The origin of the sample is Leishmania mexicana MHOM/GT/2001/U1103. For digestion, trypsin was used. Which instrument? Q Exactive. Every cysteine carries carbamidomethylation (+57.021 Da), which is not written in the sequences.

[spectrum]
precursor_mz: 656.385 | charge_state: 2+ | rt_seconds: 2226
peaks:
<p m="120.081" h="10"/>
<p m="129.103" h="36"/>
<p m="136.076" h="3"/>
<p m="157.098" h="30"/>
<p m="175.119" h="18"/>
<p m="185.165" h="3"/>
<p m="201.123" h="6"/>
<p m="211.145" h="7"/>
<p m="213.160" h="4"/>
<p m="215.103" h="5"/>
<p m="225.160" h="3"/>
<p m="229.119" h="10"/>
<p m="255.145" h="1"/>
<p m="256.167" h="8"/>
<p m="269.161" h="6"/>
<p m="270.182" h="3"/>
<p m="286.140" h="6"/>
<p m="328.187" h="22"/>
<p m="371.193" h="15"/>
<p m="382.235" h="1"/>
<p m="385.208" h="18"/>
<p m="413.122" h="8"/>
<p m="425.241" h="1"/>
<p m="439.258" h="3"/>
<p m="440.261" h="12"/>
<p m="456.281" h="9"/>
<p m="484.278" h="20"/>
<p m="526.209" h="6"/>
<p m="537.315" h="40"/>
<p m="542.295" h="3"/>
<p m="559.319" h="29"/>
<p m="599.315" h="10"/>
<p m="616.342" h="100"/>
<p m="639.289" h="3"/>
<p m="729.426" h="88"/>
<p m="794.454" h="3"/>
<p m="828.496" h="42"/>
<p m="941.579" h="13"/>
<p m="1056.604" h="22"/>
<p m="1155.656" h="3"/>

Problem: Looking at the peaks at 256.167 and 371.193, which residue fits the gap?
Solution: A residue mass of 115.027, that of aspartate (D), matches the observed gap of 115.026.

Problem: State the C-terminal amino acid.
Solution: Arginine (R).

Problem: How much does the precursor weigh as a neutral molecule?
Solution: 1310.755 Da = 2 × (m/z − 1.00728).

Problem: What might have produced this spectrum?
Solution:
- GVVDLVLGPSSLR (prob. 99%)

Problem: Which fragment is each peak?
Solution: 129.10 -> a(2), 157.10 -> b(2), 175.12 -> y(1), 185.17 -> LV-CO internal, 201.12 -> SL internal, 213.16 -> LV internal, 215.10 -> VD internal, 229.12 -> DL internal, 256.17 -> b(3), 270.18 -> VLG internal, 328.19 -> VDL internal, 371.19 -> b(4), 385.21 -> PSSL internal, 456.28 -> a(5), 484.28 -> b(5), 542.30 -> y(5)-NH3, 559.32 -> y(5), 599.32 -> y(6)-NH3, 616.34 -> y(6), 729.43 -> y(7), 828.50 -> y(8), 941.58 -> y(9), 1056.60 -> y(10)
Probably mixed in: DCHLLGTFDLSGIPPAPR, charge 3, m/z 656.00; its peaks: 413.12 -> b(3), 440.26 -> y(4), 526.21 -> b(4), 537.32 -> y(5), 639.29 -> b(5), 794.45 -> y(8)